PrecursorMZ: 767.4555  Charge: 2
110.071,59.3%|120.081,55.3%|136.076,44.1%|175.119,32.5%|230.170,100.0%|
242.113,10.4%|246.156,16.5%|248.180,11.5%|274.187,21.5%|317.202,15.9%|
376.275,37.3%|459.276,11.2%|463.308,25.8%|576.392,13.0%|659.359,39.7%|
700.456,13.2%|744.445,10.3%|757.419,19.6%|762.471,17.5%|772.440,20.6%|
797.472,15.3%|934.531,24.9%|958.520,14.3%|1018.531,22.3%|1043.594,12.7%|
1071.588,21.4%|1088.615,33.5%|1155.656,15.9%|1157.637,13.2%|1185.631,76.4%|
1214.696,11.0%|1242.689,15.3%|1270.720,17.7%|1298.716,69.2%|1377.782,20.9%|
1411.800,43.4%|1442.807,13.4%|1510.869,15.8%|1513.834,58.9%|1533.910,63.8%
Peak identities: [(376.28, "y_1"), (463.31, "y_2"), (576.39, "y_3"), (762.47, "y_4"), (317.20, "b_1"), (659.36, "b_4"), (772.44, "b_5"), (958.52, "b_6"), (744.45, "a_5"), (1533.91, "prec"), (230.17, "intact tag")]
Best match: [TMT6plex]-SLDNIWISK[TMT6plex] - 0.99
Elemental formula: C65[13C]8H118N14[15N]2O19 | Monoisotopic mass: 1532.8968 Da | Backbone bonds with an ion: 6 of 8 | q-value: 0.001 | Protein: Endonuclease/exonuclease/phosphatase family domain-containing protein 1 (EEPD1, Q7L9B9) | Location: 488-496 | Precursor neutral mass: 1532.896 Da | Residues the ladder does not order: L2-N4

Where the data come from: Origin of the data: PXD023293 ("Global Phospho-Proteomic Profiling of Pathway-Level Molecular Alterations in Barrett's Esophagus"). Sample from Homo sapiens. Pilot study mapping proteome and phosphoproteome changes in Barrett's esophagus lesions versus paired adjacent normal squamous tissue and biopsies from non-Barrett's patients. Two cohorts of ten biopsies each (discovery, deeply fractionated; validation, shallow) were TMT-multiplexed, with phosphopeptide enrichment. Recorded for this sample: material: esophageal biopsy; multiplexed: Barrett's esophagus, paired adjacent normal and non-Barrett's control biopsies. Proteins were digested with trypsin. Spectra were acquired on Q Exactive HF-X. The software merged each recognised isotope cluster into one peak at charge 1.